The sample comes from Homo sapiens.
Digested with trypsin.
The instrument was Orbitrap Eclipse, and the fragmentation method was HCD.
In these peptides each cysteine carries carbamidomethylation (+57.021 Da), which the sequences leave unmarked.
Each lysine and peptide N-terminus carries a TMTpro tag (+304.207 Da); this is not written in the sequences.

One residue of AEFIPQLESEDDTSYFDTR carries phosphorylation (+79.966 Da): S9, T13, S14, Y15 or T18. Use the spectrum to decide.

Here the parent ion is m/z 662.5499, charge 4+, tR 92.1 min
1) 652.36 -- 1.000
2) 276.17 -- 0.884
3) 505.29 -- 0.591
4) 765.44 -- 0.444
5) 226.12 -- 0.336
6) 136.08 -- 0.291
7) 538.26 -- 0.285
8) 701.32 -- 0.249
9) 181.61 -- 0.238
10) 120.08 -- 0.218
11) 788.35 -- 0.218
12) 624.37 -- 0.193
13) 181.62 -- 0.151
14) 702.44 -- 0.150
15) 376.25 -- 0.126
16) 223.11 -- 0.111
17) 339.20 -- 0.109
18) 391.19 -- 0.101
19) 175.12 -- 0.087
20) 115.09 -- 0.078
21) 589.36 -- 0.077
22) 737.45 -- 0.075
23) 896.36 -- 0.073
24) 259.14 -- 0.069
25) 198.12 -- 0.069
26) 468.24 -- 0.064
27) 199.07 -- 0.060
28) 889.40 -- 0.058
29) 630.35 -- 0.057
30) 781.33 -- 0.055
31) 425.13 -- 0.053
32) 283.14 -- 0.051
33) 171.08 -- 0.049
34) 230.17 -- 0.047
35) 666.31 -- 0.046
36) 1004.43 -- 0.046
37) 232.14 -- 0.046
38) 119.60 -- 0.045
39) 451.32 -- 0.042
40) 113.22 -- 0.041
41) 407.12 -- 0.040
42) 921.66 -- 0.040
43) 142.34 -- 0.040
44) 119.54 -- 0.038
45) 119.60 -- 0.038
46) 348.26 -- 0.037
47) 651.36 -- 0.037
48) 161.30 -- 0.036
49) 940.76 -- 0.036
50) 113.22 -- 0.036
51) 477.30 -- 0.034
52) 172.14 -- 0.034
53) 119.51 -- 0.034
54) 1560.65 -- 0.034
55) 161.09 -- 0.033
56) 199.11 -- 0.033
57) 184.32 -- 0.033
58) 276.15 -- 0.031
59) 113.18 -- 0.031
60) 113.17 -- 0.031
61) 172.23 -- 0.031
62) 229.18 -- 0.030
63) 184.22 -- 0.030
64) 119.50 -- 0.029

S9 fits y(7) at 889.40 and y(8) at 1004.43; the alternative, T13, fails to. The assignment to S9 agrees with y(6) at 788.35, y(7) at 889.40 and y(8) at 1004.43, while the assignment to S14 does not. S9 accounts for y(5) at 701.32, y(6) at 788.35 and y(7) at 889.40, which Y15 cannot do. With the modification at S9, the peptide reads AEFIPQLES(+79.97)EDDTSYFDTR.

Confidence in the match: secure
What each peak is: 120.08 immonium F, 136.08 immonium Y, 175.12 y(1), 198.12 int(PQ-CO), 226.12 int(PQ), 259.14 y(2)-NH3, 276.17 y(2), 339.20 int(IPQ), 348.26 a(1), 376.25 b(1), 391.19 y(3), 468.24 int(PQLE), 477.30 a(2), 505.29 b(2), 538.26 y(4), 624.37 a(3), 652.36 b(3), 701.32 y(5), 737.45 a(4), 765.44 b(4), 788.35 y(6), 889.40 y(7), 1004.43 y(8)